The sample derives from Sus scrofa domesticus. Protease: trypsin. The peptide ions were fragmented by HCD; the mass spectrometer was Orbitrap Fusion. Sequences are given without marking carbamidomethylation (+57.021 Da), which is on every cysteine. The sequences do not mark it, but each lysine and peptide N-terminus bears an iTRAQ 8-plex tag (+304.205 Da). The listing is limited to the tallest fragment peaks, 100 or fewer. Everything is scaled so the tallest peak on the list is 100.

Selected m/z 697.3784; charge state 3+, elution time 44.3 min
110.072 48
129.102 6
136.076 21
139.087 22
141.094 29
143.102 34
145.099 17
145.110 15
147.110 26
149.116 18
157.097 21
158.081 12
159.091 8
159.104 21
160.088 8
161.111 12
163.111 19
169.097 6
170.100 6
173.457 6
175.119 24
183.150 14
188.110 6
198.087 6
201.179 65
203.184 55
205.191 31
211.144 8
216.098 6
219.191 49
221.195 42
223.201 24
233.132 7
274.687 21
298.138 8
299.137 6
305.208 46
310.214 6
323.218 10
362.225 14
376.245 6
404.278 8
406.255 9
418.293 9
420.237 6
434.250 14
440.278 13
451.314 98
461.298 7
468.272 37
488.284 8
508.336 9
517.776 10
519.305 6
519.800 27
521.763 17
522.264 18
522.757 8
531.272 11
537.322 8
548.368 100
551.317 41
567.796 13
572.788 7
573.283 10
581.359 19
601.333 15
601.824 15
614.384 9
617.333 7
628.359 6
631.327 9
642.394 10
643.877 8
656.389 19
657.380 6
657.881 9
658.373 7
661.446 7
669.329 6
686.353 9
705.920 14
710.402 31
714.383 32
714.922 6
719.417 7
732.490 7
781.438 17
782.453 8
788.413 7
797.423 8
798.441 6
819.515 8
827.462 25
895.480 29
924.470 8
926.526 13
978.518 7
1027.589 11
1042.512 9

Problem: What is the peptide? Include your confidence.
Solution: YLEANM(+15.99)TQSALPK (very high, 99%)

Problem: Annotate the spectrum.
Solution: 451.314 -> y1 +K, 548.368 -> y2 +P, 274.687 -> y2^2, 661.446 -> y3 +L, 732.490 -> y4 +A, 819.515 -> y5 +S, 468.272 -> b1 +Y, 581.359 -> b2 +L, 710.402 -> b3 +E, 781.438 -> b4 +A, 895.480 -> b5 +N, 1042.512 -> b6 +M(+15.99), 978.518 -> b6-CH4SO, 440.278 -> a1, 136.076 -> immonium Y, 305.208 -> tag ion